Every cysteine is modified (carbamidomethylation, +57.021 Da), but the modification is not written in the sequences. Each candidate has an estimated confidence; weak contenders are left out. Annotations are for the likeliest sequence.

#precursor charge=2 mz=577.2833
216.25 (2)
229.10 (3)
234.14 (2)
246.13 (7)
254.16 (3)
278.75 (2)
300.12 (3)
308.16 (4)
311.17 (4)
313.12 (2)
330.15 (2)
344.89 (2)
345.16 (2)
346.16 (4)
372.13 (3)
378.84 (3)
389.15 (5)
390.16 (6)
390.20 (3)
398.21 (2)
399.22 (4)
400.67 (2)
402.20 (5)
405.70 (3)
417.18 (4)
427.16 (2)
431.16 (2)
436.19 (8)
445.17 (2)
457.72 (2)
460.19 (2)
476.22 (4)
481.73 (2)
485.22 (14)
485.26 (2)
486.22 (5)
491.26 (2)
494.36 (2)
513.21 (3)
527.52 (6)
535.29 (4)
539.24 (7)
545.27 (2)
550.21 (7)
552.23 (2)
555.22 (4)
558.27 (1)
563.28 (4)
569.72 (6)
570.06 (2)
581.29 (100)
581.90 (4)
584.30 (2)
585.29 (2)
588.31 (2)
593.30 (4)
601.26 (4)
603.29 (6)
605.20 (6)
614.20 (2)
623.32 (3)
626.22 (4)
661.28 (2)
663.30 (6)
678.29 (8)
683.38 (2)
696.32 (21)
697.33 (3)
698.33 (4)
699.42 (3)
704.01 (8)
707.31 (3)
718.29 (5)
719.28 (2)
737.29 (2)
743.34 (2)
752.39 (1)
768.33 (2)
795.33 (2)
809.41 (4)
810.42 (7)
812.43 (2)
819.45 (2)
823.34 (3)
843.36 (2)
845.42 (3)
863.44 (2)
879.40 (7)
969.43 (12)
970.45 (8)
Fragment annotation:
234.14	y2
345.16	b3
389.15	int CID
476.22	y8-H2O²⁺
485.22	y8²⁺
563.28	y5-H2O
581.29	y5
696.32	y6
809.41	y7
969.43	y8
Peptide call: AICIDPSYSK 99%
Chemical formula: C50H80N12O17S; Precursor mass error: +3.1 ppm; Intensity explained: 38%; Bond coverage: 5 of 9; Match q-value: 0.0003; Source protein: Small glutamine rich tetratricopeptide repeat co-chaperone alpha (SGTA, A0AC11CVG3); Residues: 151-160; Species: Ovis aries

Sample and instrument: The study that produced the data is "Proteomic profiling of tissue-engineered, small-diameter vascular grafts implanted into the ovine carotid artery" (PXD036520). The sample was sourced from Ovis aries. Digestion was done with trypsin. Tandem mass spectra were obtained on timsTOF Pro.